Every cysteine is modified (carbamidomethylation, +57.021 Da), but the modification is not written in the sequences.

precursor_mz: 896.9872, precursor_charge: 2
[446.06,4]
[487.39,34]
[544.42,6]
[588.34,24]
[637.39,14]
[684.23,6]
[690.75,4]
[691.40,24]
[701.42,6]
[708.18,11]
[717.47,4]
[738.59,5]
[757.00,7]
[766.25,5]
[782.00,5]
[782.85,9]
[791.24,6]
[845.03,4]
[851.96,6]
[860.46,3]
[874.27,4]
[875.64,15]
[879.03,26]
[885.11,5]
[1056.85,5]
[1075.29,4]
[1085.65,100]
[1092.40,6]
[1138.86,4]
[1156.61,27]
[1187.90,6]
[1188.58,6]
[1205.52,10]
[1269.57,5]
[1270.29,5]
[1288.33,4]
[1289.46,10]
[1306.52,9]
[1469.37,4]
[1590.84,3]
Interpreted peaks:
487.39  y4
588.34  y5 +T
701.42  y6 +L
1085.65  y10
1156.61  y11 +A
1269.57  y12 +L
766.25  y14(2+) +FN
637.39  b5
708.18  b6 +A
1092.40  b10
1205.52  b11 +L
1306.52  b12 +T
757.00  y14-H2O(2+)
691.40  b6-NH3
874.27  b8-H2O
1188.58  b11-NH3
1289.46  b12-NH3
1590.84  a15
Best candidate: YVFNLAPSSLLTPNTR - 90%
Mods: none; Molecular formula: C82H129N21O24; Calculated monoisotopic mass: 1791.9519 Da; Error: +4.4 ppm; From protein: Adenylosuccinate synthetase (Tb11.02.1120, Q386E7); Measured neutral mass: 1791.960 Da; Stretches of unproven order: Y1-V2, F3-N4, P7-L10, P13-R16

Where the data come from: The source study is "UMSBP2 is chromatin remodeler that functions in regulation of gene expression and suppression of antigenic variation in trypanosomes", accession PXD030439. organism=Trypanosoma brucei. Experimental condition: material: cell lysate; treatment: affinity pull-down with TbUMSBP2 bait; extract: high-salt eluate, SDS-PAGE gel band, tryptic digest. Proteins were subjected to digestion with trypsin. The fragmentation method was CID, and the measurements were made on LTQ Orbitrap. Fragment m/z values are accurate only to about 0.5.